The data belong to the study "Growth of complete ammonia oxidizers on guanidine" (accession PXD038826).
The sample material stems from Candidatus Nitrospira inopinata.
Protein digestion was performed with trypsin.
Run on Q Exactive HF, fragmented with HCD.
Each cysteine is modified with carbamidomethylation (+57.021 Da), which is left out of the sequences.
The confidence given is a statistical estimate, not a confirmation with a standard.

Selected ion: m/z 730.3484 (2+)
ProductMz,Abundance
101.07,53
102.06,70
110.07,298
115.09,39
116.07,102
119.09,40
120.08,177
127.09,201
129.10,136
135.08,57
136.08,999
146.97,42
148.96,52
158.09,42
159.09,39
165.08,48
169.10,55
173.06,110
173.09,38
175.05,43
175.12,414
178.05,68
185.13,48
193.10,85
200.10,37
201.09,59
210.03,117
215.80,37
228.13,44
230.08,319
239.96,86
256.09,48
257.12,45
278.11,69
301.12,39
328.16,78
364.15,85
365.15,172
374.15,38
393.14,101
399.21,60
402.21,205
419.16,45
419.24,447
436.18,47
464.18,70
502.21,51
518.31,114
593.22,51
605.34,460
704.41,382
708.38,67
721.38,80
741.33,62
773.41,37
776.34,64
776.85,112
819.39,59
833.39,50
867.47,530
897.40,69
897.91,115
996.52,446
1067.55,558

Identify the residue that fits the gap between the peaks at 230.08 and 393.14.
Gap of 163.06 observed, consistent with residue mass 163.06 for tyrosine (Y).

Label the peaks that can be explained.
175.12 y1
419.24 y3
518.31 y4
605.34 y5
704.41 y6
867.47 y7
996.52 y8
1067.55 y9
173.06 b2
230.08 b3
393.14 b4
464.18 b5
593.22 b6
158.09 y1-NH3
402.21 y3-NH3
365.15 a4
436.18 a5
173.09 AE-CO internal
201.09 AE internal
278.11 GGY internal
364.15 YAE internal
102.06 Imm-E
120.08 Imm-F
136.08 Imm-Y

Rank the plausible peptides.
DGGYAEYVSVPFR
Estimated probability: 0.99